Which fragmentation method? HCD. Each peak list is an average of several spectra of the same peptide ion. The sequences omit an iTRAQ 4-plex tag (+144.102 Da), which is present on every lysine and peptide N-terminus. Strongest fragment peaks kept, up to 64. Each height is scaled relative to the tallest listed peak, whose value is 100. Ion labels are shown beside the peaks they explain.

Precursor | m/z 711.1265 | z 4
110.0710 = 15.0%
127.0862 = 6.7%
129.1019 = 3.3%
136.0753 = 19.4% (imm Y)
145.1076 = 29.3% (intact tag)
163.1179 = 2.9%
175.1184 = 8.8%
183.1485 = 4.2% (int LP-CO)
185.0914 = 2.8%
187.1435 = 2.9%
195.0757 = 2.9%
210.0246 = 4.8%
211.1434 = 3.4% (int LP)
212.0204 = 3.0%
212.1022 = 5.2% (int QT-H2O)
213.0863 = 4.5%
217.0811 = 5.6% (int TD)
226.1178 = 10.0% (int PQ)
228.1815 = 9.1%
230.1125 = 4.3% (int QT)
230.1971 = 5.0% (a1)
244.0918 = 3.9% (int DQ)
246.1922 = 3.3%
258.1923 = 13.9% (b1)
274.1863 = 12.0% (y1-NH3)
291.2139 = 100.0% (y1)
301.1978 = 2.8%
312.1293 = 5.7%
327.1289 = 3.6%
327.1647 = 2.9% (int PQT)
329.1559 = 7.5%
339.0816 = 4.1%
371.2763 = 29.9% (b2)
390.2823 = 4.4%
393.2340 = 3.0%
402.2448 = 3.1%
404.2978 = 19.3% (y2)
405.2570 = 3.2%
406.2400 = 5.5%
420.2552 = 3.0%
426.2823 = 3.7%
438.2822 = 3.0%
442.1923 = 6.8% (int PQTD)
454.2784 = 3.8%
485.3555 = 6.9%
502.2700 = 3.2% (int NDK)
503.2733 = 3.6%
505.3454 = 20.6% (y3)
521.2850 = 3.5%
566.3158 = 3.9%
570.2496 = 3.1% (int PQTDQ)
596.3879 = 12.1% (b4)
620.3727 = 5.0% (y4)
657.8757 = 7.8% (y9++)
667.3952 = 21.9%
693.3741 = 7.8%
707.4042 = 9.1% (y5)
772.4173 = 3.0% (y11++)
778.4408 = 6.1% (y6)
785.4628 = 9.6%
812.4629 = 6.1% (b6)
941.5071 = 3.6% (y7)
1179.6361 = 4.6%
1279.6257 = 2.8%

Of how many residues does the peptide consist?
It contains 21 residues.

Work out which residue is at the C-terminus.
Lysine, symbol K.

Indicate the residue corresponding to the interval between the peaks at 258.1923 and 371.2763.
The gap comes to 113.0840. The residue that fits is leucine or isoleucine (L/I), residue mass 113.0841.

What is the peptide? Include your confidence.
LLPQTDQTQENDKTYASDTIK [firm, 99%]

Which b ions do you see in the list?
b1, b2, b4 and b6.

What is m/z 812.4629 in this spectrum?
The peak at m/z 812.4629 belongs to b6, i.e. the first 6 residues (LLPQTD), charge 1+.

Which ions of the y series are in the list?
y1, y2, y3, y4, y5, y6, y7, y9 and y11.